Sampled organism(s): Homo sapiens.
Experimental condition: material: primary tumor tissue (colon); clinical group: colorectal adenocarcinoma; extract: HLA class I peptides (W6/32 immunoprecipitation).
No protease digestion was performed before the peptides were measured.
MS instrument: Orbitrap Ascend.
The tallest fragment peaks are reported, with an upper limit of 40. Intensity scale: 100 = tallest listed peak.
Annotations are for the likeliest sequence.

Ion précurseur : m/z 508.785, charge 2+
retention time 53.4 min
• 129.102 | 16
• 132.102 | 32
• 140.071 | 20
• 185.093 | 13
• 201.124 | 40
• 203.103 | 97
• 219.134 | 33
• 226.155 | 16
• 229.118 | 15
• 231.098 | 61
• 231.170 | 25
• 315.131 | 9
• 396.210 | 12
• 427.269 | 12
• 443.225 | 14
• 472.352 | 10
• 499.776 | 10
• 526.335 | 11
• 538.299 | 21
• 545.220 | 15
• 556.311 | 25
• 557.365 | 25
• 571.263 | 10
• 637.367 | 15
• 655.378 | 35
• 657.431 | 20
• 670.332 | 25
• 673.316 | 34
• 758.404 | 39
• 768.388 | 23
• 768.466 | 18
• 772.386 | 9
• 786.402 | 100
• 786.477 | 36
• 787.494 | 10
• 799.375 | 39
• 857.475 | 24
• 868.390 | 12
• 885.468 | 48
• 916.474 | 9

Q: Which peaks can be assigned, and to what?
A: 132.102 (y1) | 203.103 (a2) | 231.098 (b2) | 231.170 (y2) | 315.131 (internal-EGQ) | 427.269 (internal-GQKI) | 443.225 (internal-EGQK) | 472.352 (y4) | 499.776 (precursor-18^2) | 545.220 (b5) | 657.431 (y6) | 673.316 (b6) | 758.404 (a7) | 768.388 (b7-18) | 768.466 (y7-18) | 786.402 (b7) | 786.477 (y7) | 857.475 (a8) | 885.468 (b8)

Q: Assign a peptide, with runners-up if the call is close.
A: TEEGQKIVL, 0.99

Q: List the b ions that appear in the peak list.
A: b2, b5, b6, b7 and b8.

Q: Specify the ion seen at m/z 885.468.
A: The m/z 885.468 peak is b8, meaning the first 8 residues (TEEGQKIV), charge 1+.